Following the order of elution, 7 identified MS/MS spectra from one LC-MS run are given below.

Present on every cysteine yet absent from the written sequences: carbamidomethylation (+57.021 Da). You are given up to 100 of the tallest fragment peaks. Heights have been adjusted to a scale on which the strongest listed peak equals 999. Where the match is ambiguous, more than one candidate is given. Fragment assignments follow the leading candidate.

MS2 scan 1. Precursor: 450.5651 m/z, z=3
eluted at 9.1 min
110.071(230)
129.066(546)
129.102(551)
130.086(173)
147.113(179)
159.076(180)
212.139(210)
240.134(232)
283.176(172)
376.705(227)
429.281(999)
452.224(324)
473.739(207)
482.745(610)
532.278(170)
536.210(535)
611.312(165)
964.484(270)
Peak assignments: y1 147.113, y4 429.281, y7(2+) 376.705, y9 964.484, y9(2+) 482.745, y10(2+) 532.278, y12(2+) 611.312, b2 129.066, y1-H2O 129.102, y1-NH3 130.086, y9-H2O(2+) 473.739, int(GT) 159.076, int(PGK) 283.176, int(PDAHD) 536.210, imm. H 110.071
What it could be: {"GAGTVPDAHDPGKK": "probable, 90%"}
Elemental formula: C57H92N18O20
Theoretical neutral mass: 1348.6735 Da
Matched intensity: 87%
Cleavages seen: 6 of 13
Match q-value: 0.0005
Observed mass: 1348.673 Da
Order not shown by the fragments: G1-A2, G3-T4, P6-D7, A8-D10, P11-K13

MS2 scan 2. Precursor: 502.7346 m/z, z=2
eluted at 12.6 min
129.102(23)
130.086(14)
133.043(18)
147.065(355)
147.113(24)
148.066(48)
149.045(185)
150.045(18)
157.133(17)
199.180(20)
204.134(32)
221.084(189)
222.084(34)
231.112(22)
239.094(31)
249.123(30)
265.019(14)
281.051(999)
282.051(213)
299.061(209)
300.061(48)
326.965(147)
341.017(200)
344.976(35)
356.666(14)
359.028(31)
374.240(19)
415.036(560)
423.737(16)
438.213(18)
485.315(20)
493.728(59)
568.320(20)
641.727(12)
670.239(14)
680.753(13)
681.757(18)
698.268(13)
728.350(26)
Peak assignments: y1 147.113, y2 204.134, y4 374.240, y6 568.320, y7 728.350, y8(2+) 438.213, y1-H2O 129.102, y1-NH3 130.086, b6-H2O 670.239, a2 249.123, p-H2O(2+) 493.728, imm. C(cam) 133.043
What it could be: {"EFCGHGIGK": "probable, 90%"}
Elemental formula: C43H65N13O13S
Theoretical neutral mass: 1003.4546 Da
Matched intensity: 8%
Cleavages seen: 6 of 8
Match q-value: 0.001
Observed mass: 1003.455 Da
Order not shown by the fragments: G4-H5, G6-I7

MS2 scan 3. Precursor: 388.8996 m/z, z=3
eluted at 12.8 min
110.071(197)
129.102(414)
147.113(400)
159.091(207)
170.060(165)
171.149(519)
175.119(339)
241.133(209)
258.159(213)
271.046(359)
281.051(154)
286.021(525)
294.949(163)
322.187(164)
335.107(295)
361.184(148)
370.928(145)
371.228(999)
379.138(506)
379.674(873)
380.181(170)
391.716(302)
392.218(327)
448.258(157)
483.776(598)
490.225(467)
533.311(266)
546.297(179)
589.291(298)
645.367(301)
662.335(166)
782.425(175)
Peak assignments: y1 175.119, y5 546.297, y6 645.367, y7 782.425, y7(2+) 391.716, y8(2+) 448.258, y9(2+) 483.776, y10(2+) 533.311, a2 171.149, int(AIH) 322.187, imm. H 110.071
What it could be: {"VVAIHVAKGDR": "confident, 99%"}
Elemental formula: C51H89N17O14
Theoretical neutral mass: 1163.6775 Da
Matched intensity: 31%
Cleavages seen: 7 of 10
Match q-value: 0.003
Observed mass: 1163.677 Da
Order not shown by the fragments: A7-D10

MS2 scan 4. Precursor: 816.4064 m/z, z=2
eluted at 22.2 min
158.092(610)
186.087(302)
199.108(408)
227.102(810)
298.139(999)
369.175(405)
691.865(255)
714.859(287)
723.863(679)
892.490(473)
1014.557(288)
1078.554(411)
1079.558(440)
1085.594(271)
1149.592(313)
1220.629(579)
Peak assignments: y8 892.490, y10 1078.554, y11 1149.592, y12 1220.629, y14(2+) 723.863, b2 186.087, y10-CH4SO 1014.557, y11-CH4SO 1085.594, y14-CH4SO(2+) 691.865, y14-H2O(2+) 714.859, a2 158.092, int(PE-CO) 199.108, int(PE) 227.102, int(APE) 298.139, int(APEA) 369.175, y10 iso1 1079.558
What it could be: {"NAPEAAADTTM(+15.99)AALLR": "probable, 90%"}
Elemental formula: C67H114N20O25S
Theoretical neutral mass: 1630.7985 Da
Matched intensity: 100%
Cleavages seen: 5 of 15
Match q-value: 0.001
Observed mass: 1630.798 Da
Order not shown by the fragments: N1-A2, P3-E4, A7-D8, T9-R16

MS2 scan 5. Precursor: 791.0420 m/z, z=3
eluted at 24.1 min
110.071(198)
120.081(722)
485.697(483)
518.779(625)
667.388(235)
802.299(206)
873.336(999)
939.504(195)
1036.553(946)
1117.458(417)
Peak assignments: y7 667.388, y10 939.504, y11 1036.553, y11(2+) 518.779, b7 802.299, b8 873.336, b9(2+) 485.697, b10 1117.458, imm. H 110.071, imm. F 120.081
What it could be: {"HEFDSADAPFFAPGSQGAAIHAK": "probable, 90%"}
Elemental formula: C107H151N29O33
Theoretical neutral mass: 2370.1029 Da
Matched intensity: 100%
Cleavages seen: 7 of 22
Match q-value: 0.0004
Observed mass: 2370.104 Da
Order not shown by the fragments: H1-D7, F11-A12, G14-Q16, G17-K23

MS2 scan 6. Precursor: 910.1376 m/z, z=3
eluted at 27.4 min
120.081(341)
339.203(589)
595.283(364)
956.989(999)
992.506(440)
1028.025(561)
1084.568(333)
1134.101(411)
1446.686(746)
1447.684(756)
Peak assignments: y4 595.283, y12 1446.686, y17(2+) 956.989, y18(2+) 992.506, y19(2+) 1028.025, y20(2+) 1084.568, y21(2+) 1134.101, int(APGI) 339.203, imm. F 120.081, y12 iso1 1447.684
What it could be: {"ENFAVLAAPGIAKPQTELPADYEQR": "probable, 90%"}
Elemental formula: C122H190N32O39
Theoretical neutral mass: 2727.3868 Da
Matched intensity: 100%
Cleavages seen: 7 of 24
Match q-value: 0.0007
Observed mass: 2727.391 Da
Order not shown by the fragments: E1-A4, P9-K13, P14-D21, Y22-R25

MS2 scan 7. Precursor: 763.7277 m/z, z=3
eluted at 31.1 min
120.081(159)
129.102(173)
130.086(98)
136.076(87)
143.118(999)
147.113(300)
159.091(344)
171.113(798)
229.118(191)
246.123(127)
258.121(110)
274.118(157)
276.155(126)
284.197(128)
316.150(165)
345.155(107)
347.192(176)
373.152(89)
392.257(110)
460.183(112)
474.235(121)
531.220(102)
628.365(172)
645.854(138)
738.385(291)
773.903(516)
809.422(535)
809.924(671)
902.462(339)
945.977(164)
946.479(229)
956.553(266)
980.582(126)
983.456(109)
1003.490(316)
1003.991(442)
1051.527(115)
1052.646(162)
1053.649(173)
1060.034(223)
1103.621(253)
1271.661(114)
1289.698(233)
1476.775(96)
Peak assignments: y1 147.113, y2 276.155, y3 347.192, y6 628.365, y9 956.553, y10 1103.621, y11 1289.698, y13(2+) 738.385, y14(2+) 773.903, y15(2+) 809.422, y16(2+) 902.462, y17(2+) 945.977, y18(2+) 1003.490, y19(2+) 1060.034, b2 171.113, b3 284.197, y1-H2O 129.102, y1-NH3 130.086, y19-NH3(2+) 1051.527, a2 143.118, int(LD) 229.118, int(SW-CO) 246.123, int(SW) 274.118, int(LDS) 316.150, int(SWA) 345.155, int(GEW) 373.152, int(DSWA) 460.183, imm. F 120.081, imm. W 159.091, y15(2+) iso1 809.924, y17(2+) iso1 946.479, y18(2+) iso1 1003.991
What it could be: {"AVLDSWAAGEWFTARPAIAEK": "confident, 99%"}
Elemental formula: C106H157N27O30
Theoretical neutral mass: 2288.1590 Da
Matched intensity: 86%
Cleavages seen: 14 of 20
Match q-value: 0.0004
Observed mass: 2288.161 Da
Order not shown by the fragments: A1-V2, G9-E10, T13-R15, P16-I18

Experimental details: Metaproteomic analysis of biological traces recovered from historical garments to identify proteins from humans, microbes and other organisms. Thirteen textile samples were analysed. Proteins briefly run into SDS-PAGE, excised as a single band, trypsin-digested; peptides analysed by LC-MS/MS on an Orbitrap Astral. Recorded for this sample: material: biological traces on historical clothing; extract: SDS-PAGE single band, trypsin digest. Digestion enzyme: trypsin. Recorded on Orbitrap Astral.